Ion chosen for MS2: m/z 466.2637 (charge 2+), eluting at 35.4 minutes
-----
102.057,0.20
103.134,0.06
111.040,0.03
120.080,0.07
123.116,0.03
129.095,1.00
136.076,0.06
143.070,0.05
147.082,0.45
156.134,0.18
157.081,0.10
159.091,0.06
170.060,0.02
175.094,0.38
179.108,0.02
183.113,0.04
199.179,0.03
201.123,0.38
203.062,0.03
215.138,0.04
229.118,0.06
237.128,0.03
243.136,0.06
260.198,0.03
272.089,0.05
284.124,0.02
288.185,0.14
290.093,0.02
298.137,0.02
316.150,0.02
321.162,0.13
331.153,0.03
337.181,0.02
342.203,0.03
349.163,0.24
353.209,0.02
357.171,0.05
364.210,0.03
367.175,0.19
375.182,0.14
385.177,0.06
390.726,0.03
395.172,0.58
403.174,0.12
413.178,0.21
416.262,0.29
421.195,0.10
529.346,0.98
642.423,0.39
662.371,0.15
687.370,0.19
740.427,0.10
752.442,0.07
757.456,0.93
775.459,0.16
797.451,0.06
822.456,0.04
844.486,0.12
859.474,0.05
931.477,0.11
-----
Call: SSN[Deamidated]LLQLR (99%)
Modifications: deamidation on N3 | Formula: C39H70N12O14 | Precursor mass error: -0.6 ppm
Peak annotations: {"416.26": "y3 +QLR", "529.35": "y4 +L", "642.42": "y5 +L", "757.46": "y6 +N[Deamidated]", "844.49": "y7 +S", "290.09": "b3 +SSN[Deamidated]", "740.43": "y6-17", "272.09": "b3-18", "385.18": "b4-18", "298.14": "internal SN[Deamidated]L-18", "316.15": "internal SN[Deamidated]L", "342.20": "internal N[Deamidated]LL"}

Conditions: Protease: trypsin.